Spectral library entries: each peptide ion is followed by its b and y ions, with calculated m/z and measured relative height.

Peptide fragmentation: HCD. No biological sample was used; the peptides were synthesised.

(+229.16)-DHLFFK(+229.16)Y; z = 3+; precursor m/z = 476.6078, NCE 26
```
  {182.081, 0.040} (y1)
  {241.632, 0.140} (b2^2)
  {298.174, 0.480} (b3^2)
  {345.197, 0.050} (b1)
  {371.708, 0.290} (b4^2)
  {417.242, 0.030} (y4^2)
  {445.242, 0.070} (b5^2)
  {482.256, 1.000} (b2)
  {539.339, 0.500} (y2)
  {595.340, 0.470} (b3)
  {623.871, 0.030} (b6^2)
  {686.407, 0.920} (y3)
  {742.409, 0.100} (b4)
  {833.476, 0.560} (y4)
  {946.560, 0.020} (y5)
```

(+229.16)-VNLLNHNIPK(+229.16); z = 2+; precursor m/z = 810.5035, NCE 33
```
  {329.239, 0.110} (b1)
  {376.276, 0.110} (y1)
  {443.282, 0.080} (b2)
  {473.328, 1.000} (y2)
  {517.801, 0.070} (b7^2)
  {556.366, 0.130} (b3)
  {574.343, 0.020} (b8^2)
  {586.413, 0.130} (y3)
  {646.388, 0.060} (y9^2)
  {669.450, 0.140} (b4)
  {700.456, 0.100} (y4)
  {783.493, 0.130} (b5)
  {837.514, 0.080} (y5)
  {920.552, 0.090} (b6)
  {951.557, 0.110} (y6)
  {1034.594, 0.210} (b7)
  {1064.641, 0.040} (y7)
  {1147.678, 0.250} (b8)
  {1291.768, 0.040} (y9)
```

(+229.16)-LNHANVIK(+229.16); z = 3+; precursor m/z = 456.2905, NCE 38
```
  {297.682, 0.810} (b3^2)
  {333.200, 0.310} (b4^2)
  {343.254, 0.120} (b1)
  {376.276, 1.000} (y1)
  {390.222, 0.430} (b5^2)
  {439.756, 0.030} (b6^2)
  {455.787, 0.070} (y6^2)
  {457.297, 0.850} (b2)
  {489.360, 0.620} (y2)
  {588.428, 0.170} (y3)
  {594.356, 0.200} (b3)
  {665.393, 0.050} (b4)
  {702.471, 0.180} (y4)
  {773.508, 0.060} (y5)
  {779.436, 0.040} (b5)
```

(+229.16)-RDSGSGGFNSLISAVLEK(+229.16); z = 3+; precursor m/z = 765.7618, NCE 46
```
  {251.153, 0.060} (b2^2)
  {323.180, 0.020} (b4^2)
  {366.696, 0.010} (b5^2)
  {376.276, 0.680} (y1)
  {386.271, 0.080} (b1)
  {395.206, 0.050} (b6^2)
  {423.717, 0.260} (b7^2)
  {497.251, 0.250} (b8^2)
  {501.298, 0.100} (b2)
  {505.318, 0.520} (y2)
  {554.273, 1.000} (b9^2)
  {597.789, 0.510} (b10^2)
  {618.402, 0.450} (y3)
  {654.331, 0.120} (b11^2)
  {710.873, 0.030} (b12^2)
  {717.471, 0.140} (y4)
  {732.384, 0.030} (b5)
  {754.389, 0.010} (b13^2)
  {788.508, 0.060} (y5)
  {789.405, 0.020} (b6)
  {846.427, 0.150} (b7)
  {875.540, 0.140} (y6)
  {988.624, 0.030} (y7)
  {993.495, 0.090} (b8)
  {1107.538, 0.070} (b9)
  {1194.570, 0.070} (b10)
  {1307.654, 0.020} (b11)
```

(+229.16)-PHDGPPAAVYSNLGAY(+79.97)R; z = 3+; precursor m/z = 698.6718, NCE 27
```
  {175.119, 0.020} (y1)
  {290.158, 0.010} (b3^2)
  {318.669, 0.050} (b4^2)
  {367.195, 0.180} (b5^2)
  {415.722, 0.040} (b6^2)
  {418.149, 0.030} (y2)
  {430.687, 0.010} (y7^2)
  {451.240, 0.350} (b7^2)
  {464.282, 0.020} (b2)
  {486.759, 1.000} (b8^2)
  {489.186, 0.040} (y3)
  {512.218, 0.070} (y8^2)
  {536.293, 0.700} (b9^2)
  {546.207, 0.400} (y4)
  {561.753, 0.020} (y9^2)
  {579.309, 0.040} (b3)
  {617.825, 0.200} (b10^2)
  {636.330, 0.080} (b4)
  {659.291, 0.130} (y5)
  {661.341, 0.090} (b11^2)
  {681.316, 0.010} (y12^2)
  {718.362, 0.150} (b12^2)
  {729.842, 0.040} (y13^2)
  {773.334, 0.140} (y6)
  {774.904, 0.140} (b13^2)
  {803.415, 0.030} (b14^2)
  {838.933, 0.010} (b15^2)
  {860.366, 0.280} (y7)
  {901.473, 0.030} (b7)
  {972.510, 0.060} (b8)
  {1023.430, 0.290} (y8)
  {1071.578, 0.100} (b9)
  {1122.498, 0.070} (y9)
  {1193.535, 0.050} (y10)
  {1234.642, 0.020} (b10)
  {1361.625, 0.020} (y12)
```